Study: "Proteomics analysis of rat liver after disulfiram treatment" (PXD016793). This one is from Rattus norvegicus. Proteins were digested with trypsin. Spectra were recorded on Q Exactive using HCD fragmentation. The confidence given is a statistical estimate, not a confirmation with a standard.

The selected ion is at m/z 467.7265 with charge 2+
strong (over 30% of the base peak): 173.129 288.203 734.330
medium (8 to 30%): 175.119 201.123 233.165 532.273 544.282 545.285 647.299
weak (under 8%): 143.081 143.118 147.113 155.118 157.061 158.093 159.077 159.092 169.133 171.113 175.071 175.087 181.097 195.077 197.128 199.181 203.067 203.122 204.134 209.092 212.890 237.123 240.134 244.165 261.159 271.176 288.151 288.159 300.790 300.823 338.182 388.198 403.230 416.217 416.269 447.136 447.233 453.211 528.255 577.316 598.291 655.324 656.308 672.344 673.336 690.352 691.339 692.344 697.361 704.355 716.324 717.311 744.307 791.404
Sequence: SLSDEDLR
Conf.: 0.99
Mods: none
Explained intensity: 68%
Measured neutral mass: 933.438 Da
Residues whose order the peaks leave open: S1-L2
Marked peaks: {"158.09": "y1-NH3", "173.13": "a2", "175.07": "SD-CO internal", "175.12": "y1", "201.12": "b2", "203.07": "SD internal", "271.18": "y2-NH3", "288.16": "b3", "288.20": "y2", "403.23": "y3", "447.14": "SDED internal", "532.27": "y4", "647.30": "y5", "716.32": "y6-H2O", "717.31": "y6-NH3", "734.33": "y6"}